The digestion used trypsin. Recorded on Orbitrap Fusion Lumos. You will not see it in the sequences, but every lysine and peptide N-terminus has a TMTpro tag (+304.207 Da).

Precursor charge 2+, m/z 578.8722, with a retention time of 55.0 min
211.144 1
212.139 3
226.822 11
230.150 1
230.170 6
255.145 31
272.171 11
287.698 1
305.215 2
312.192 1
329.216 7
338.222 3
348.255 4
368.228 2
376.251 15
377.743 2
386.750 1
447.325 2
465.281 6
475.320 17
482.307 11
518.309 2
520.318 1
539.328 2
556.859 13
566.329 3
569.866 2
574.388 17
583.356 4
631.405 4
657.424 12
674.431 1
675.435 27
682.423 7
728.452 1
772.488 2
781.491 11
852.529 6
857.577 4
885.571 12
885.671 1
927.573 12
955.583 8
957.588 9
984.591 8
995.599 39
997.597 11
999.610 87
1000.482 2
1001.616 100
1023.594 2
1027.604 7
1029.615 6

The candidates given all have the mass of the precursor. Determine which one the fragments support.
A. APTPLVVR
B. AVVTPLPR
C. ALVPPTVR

The answer is B. b and y ions with a match: 2 for A, 11 for B and 2 for C.

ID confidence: 99%
Peak identities: 255.145 y2-NH3; 272.171 y2; 305.215 whole tag; 312.192 internal TPL; 348.255 a1; 368.228 y3-NH3; 376.251 b1; 447.325 a2; 465.281 y4-NH3; 475.320 b2; 482.307 y4; 566.329 y5-NH3; 569.866 parent-H2O 2+; 574.388 b3; 583.356 y5; 657.424 b4-H2O; 675.435 b4; 682.423 y6; 772.488 b5; 781.491 y7; 857.577 a6; 885.571 b6